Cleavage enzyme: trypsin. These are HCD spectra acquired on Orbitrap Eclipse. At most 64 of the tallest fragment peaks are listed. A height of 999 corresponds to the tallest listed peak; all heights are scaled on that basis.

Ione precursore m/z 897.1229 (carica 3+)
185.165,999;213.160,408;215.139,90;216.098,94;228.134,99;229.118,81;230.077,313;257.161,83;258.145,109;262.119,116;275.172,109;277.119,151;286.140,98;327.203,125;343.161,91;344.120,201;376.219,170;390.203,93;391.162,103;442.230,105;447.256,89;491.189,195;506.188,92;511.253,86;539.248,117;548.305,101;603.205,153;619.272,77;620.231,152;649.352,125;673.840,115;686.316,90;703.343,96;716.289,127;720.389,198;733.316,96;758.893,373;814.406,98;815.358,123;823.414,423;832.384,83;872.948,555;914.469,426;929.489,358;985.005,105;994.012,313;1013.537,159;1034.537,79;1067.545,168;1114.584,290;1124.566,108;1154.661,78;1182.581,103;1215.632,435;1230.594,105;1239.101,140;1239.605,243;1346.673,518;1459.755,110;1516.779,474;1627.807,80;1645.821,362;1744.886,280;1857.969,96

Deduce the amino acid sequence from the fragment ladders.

Neutral mass 2688.347 Da (precursor m/z 897.1229, 3+).

y series, reading in from the C-terminus, initial value water plus a proton (19.018):
y2 275.172: +256.154 = a gap (could be K + Q, in either order)
y3 376.219: +101.047 = T
y4 447.256: +71.037 = A
y5 548.305: +101.049 = T
y6 649.352: +101.047 = T
y7 720.389: +71.037 = A
y8 914.469: +194.080 = H(+57.02)
y9 1013.537: +99.068 = V
y10 1114.584: +101.047 = T
y11 1215.632: +101.048 = T
y12 1346.673: +131.041 = M
y13 1459.755: +113.082 = L/I
y14 1516.779: +57.024 = G
y15 1645.821: +129.042 = E
y16 1744.886: +99.065 = V
y17 1857.969: +113.083 = L/I
Subtracting the last y ion from MH+: 831.39 = a gap, left open

b ladder, read from the N-terminal end, beginning with a proton (1.007):
b2 213.160: +212.153 = a gap (could be L/I + V, in either order)
b3 327.203: +114.043 = N
b4 442.230: +115.027 = D
b6 703.343: +261.113 = a gap (could be F + N, in either order)
b7 832.384: +129.041 = E
b(n) 1230.594: +398.210 = a gap, left open

What the steps support is {212.153}ND{261.113}ELVEGLMTTVH(cam)ATTAT{256.154}; they leave the rest open. Leu and Ile weigh the same, so both are written L.

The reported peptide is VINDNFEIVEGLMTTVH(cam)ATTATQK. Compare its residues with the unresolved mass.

- VI: calculated 212.152, observed 212.153
- NF: calculated 261.111, observed 261.113
- QK: calculated 256.154, observed 256.154
Total: 2688.343 Da calculated, 2688.347 Da from the precursor.

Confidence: probable, 90%
Peaks accounted for: 185.17 [a2+]; 213.16 [b2+]; 228.13 [internal IN]; 229.12 [internal VE]; 230.08 [internal ND]; 257.16 [y2-H2O+]; 258.15 [y2-NH3+]; 262.12 [internal NF]; 275.17 [y2+]; 277.12 [internal FE]; 286.14 [internal VEG]; 327.20 [b3+]; 343.16 [internal IND]; 344.12 [internal NDN]; 376.22 [y3+]; 390.20 [internal FEI]; 391.16 [internal NFE]; 442.23 [b4+]; 447.26 [y4+]; 491.19 [internal NDNF]; 506.19 [internal DNFE]; 539.25 [b5-NH3+]; 548.31 [y5+]; 649.35 [y6+]; 673.84 [y12++]; 686.32 [b6-NH3+]; 703.34 [b6+]; 720.39 [y7+]; 758.89 [y14++]; 814.41 [y15-H2O++]; 815.36 [b7-NH3+]; 823.41 [y15++]; 832.38 [b7+]; 872.95 [y16++]; 914.47 [y8+]; 929.49 [y17++]; 985.01 [y18-H2O++]; 994.01 [y18++]; 1013.54 [y9+]; 1067.55 [y19++]; 1114.58 [y10+]; 1124.57 [y20++]; 1215.63 [y11+]; 1230.59 [b11+]; 1239.10 [y22++]; 1239.61 [y22++ isotope]; 1346.67 [y12+]; 1459.76 [y13+]; 1516.78 [y14+]; 1627.81 [y15-H2O+]; 1645.82 [y15+]; 1744.89 [y16+]; 1857.97 [y17+]